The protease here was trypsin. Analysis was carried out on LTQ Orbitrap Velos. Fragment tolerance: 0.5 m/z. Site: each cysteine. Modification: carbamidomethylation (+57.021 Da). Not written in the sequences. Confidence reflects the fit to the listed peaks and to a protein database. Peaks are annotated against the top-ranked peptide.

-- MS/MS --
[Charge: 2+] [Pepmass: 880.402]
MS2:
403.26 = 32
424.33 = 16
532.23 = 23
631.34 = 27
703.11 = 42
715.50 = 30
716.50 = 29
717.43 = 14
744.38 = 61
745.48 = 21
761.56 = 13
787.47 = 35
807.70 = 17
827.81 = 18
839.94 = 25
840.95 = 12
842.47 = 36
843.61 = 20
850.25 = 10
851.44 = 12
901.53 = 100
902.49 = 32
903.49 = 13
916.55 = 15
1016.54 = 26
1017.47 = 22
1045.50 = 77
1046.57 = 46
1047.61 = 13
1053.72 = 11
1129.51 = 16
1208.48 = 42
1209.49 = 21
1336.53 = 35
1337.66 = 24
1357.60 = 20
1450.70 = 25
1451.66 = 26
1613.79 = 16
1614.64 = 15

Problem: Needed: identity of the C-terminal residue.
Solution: Lysine [K].

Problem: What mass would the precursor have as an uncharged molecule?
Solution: With 1.00728 as the proton mass, (m/z − 1.00728) × 2 = 1758.789 Da.

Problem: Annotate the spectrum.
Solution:
ion	m/z
y3 +NYK	424.33
y5 +YQ	715.50
y7 +GE	901.53
y8 +D	1016.54
y9 +I	1129.51
y11 +EV	1357.60
b3 +RMD	403.26
b4 +E	532.23
b5 +V	631.34
b6 +I	744.38
b8 +DG	916.55
b9 +E	1045.50
b10 +Y	1208.48
b11 +Q	1336.53
b12 +N	1450.70
b13 +Y	1613.79
b13^2+	807.70
b7-NH3	842.47
b6 isotope	745.48
b7-NH3 isotope	843.61
y7 isotope	902.49
b9 isotope	1046.57
b10 isotope	1209.49
b11 isotope	1337.66
b12 isotope	1451.66
b13 isotope	1614.64

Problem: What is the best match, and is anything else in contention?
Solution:
- RMDEVIDGEYQNYK | almost certain, 99%

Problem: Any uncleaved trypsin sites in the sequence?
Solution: 1, located after R1.

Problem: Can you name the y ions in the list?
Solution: y3, y5, y7, y8, y9 and y11.

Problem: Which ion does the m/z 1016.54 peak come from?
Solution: The ion y8 gives the peak at m/z 1016.54; it corresponds to the last 8 residues (DGEYQNYK), charge 1+.

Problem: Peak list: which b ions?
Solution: b3, b4, b5, b6, b8, b9, b10, b11, b12 and b13.